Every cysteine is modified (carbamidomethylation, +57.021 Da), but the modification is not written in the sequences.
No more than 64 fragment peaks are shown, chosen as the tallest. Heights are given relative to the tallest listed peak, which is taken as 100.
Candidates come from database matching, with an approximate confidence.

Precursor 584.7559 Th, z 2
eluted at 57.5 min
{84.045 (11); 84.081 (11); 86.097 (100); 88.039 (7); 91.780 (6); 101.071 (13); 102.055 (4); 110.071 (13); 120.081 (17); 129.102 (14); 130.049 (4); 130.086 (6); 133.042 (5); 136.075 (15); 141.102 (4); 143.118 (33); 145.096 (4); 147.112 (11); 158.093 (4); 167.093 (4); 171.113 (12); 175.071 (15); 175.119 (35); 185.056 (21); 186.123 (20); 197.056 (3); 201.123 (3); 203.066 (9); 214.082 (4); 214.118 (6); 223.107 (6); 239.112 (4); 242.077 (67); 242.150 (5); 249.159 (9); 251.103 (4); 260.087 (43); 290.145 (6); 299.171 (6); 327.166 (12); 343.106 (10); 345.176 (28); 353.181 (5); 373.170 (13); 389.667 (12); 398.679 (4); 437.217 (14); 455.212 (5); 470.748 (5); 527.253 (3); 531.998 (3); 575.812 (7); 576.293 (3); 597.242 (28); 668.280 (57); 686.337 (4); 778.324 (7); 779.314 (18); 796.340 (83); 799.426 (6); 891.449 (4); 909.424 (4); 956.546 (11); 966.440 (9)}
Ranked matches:
* DSGIQACFDR - very high
Mods: only the fixed ones
Calculated mass: 1167.4979 Da
Mass error: -0.5 ppm
Backbone bonds with an ion: 8 of 9
Source protein: Guanine nucleotide-binding protein G(t) subunit alpha-1 (Gnat1, P20612)
Location: 129-138
Measured neutral mass: 1167.497 Da
Assigned peaks:
{84.045 (11) immonium Q-NH3; 84.081 (11) ?; 86.097 (100) immonium L/I; 88.039 (7) a1; 91.780 (6) ?; 101.071 (13) immonium Q; 102.055 (4) ?; 110.071 (13) ?; 120.081 (17) immonium F; 129.102 (14) ?; 130.049 (4) ?; 130.086 (6) ?; 133.042 (5) immonium C(cam); 136.075 (15) ?; 141.102 (4) ?; 143.118 (33) int. GI-CO; 145.096 (4) ?; 147.112 (11) ?; 158.093 (4) y1-NH3; 167.093 (4) ?; 171.113 (12) int. GI; 175.071 (15) a2; 175.119 (35) y1; 185.056 (21) b2-H2O; 186.123 (20) ?; 197.056 (3) ?; 201.123 (3) ?; 203.066 (9) b2; 214.082 (4) ?; 214.118 (6) ?; 223.107 (6) ?; 239.112 (4) ?; 242.077 (67) b3-H2O; 242.150 (5) int. IQ; 249.159 (9) ?; 251.103 (4) ?; 260.087 (43) b3; 290.145 (6) y2; 299.171 (6) int. GIQ; 327.166 (12) ?; 343.106 (10) ?; 345.176 (28) a4; 353.181 (5) ?; 373.170 (13) b4; 389.667 (12) y6-H2O^2+; 398.679 (4) y6^2+; 437.217 (14) y3; 455.212 (5) y7^2+; 470.748 (5) ?; 527.253 (3) ?; 531.998 (3) ?; 575.812 (7) ?; 576.293 (3) ?; 597.242 (28) y4; 668.280 (57) y5; 686.337 (4) ?; 778.324 (7) y6-H2O; 779.314 (18) y6-NH3; 796.340 (83) y6; 799.426 (6) ?; 891.449 (4) ?; 909.424 (4) y7; 956.546 (11) ?; 966.440 (9) y8}

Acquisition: Sample source (organism): Mus musculus. The sample: material: retina; genotype: wild type; health: healthy; time: postnatal day 38; setting: dark rearing to postnatal day 28, then cyclic light rearing for 9 days; sex: male. Digest: trypsin. Fragmentation by HCD; spectra measured on Q Exactive.